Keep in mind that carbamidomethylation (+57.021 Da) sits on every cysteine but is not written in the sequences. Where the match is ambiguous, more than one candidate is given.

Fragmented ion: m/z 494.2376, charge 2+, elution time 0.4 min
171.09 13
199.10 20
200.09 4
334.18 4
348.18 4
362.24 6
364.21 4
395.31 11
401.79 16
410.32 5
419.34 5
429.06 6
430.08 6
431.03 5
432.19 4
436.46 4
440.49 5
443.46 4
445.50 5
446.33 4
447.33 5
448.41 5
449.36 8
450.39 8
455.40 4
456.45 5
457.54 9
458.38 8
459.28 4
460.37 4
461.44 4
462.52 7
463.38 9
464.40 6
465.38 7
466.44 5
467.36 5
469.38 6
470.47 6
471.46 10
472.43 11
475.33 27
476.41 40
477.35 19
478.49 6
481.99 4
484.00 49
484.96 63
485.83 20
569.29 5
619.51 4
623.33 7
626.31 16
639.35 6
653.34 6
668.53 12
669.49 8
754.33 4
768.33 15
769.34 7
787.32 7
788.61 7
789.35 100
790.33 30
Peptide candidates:
1. VVYGGYDSK, probability 0.99
PTMs: none
Error: -10.4 ppm
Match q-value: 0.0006
Precursor neutral mass: 986.461 Da
Stretches of unproven order: S8-K9
Identified fragments: y5 569.29; y6 626.31; y7 789.35; y7++ 395.31; b2 199.10; b3 362.24; b4 419.34; b5 476.41; b6 639.35; b7 754.33; a2 171.09; a3 334.18; precursor-H2O++ 484.96; y7 13C 790.33

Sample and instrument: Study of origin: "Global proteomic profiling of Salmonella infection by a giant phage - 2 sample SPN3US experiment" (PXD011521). Peptides were generated by digestion with trypsin. Data were collected on LTQ Orbitrap Velos. Fragment tolerance: 0.5 m/z.